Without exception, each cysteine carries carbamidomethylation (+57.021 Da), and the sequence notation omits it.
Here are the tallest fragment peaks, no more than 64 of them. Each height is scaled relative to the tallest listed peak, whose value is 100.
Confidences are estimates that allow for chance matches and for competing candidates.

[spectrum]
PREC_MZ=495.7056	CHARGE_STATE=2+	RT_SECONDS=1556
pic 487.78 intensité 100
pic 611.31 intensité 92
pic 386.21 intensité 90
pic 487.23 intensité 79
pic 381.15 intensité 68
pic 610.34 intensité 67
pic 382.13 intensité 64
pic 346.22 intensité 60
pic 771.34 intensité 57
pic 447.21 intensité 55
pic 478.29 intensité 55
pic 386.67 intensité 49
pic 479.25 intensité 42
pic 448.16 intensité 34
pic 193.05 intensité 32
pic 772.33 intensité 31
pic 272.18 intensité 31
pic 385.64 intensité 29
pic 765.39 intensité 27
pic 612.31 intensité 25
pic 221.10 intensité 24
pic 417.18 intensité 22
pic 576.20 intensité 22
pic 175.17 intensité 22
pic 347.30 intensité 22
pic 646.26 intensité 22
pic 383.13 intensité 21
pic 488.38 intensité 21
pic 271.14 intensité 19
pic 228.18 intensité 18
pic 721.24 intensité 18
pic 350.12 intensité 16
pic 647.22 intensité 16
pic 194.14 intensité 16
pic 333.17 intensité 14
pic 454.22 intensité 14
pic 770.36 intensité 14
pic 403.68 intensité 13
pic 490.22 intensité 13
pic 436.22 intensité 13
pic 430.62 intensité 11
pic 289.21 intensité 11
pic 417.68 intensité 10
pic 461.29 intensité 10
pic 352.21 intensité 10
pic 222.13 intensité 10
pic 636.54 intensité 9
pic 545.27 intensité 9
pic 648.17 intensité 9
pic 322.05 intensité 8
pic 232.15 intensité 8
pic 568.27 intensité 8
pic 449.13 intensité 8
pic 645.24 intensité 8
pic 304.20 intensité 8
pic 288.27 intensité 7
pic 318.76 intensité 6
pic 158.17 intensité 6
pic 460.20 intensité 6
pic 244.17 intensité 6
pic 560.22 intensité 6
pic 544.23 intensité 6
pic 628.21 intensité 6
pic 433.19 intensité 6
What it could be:
1. GYCYTGGGR (99%)
Precursor error: -5.9 ppm; Share of listed intensity explained: 26%; Cleavages seen: 7 of 8; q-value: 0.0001; Species: Prymnesium parvum; Stretches of unproven order: G1-Y2
Fragment annotation:
m/z 158.17: y1-NH3
m/z 175.17: y1
m/z 193.05: a2
m/z 221.10: b2
m/z 232.15: y2
m/z 271.14: y3-H2O
m/z 289.21: y3
m/z 346.22: y4
m/z 381.15: b3
m/z 385.64: y7 2+
m/z 447.21: y5
m/z 544.23: b4
m/z 610.34: y6
m/z 628.21: b5-NH3
m/z 645.24: b5
m/z 770.36: y7

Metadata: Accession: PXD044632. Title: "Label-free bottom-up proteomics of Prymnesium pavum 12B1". Sample source (organism): Prymnesium parvum. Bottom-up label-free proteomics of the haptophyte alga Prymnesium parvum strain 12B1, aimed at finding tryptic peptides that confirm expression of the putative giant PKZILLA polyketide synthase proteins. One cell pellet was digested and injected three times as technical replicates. Sample conditions: strain: 12B1; material: lyophilized cell pellet; extract: tryptic peptides (urea/SDS lysate). Digestion was done with trypsin. The peptide ions were fragmented by CID; the mass spectrometer was Orbitrap Fusion. The fragment scans are low resolution (about ±0.5 m/z).